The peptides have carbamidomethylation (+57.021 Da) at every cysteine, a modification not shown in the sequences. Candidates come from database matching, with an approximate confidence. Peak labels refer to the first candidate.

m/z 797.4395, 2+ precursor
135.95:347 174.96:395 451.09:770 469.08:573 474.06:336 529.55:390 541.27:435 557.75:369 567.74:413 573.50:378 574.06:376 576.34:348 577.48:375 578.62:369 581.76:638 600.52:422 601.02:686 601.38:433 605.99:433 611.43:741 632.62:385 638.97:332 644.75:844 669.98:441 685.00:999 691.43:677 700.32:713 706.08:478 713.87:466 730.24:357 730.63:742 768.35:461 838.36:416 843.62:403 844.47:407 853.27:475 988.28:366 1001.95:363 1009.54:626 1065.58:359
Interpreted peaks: y1 +R 174.96 | y4 +RPL 541.27 | b5 469.08 | b5-H2O 451.09
Peptide call: [Gln->pyro-Glu]-QQGATVVGISERPLR - 0.90
Modified residues: cyclisation to pyroglutamate on the N-terminus
Chemical formula: C68H116N22O22
Monoisotopic mass: 1592.8635 Da
Bond coverage: 3 of 14
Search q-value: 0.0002
Protein match: TrkA-N (Tery_4032, Q10XH4)
Species: Trichodesmium erythraeum
Order not shown by the fragments: Q1-T5, V6-E11, R12-L14

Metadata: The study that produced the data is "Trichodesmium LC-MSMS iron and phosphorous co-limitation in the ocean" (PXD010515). The sample is from Trichodesmium erythraeum IMS101. Experimental condition: strain: IMS101. Digestion: trypsin. Measured on Orbitrap Fusion. Expect fragment mass errors of up to 0.5 m/z.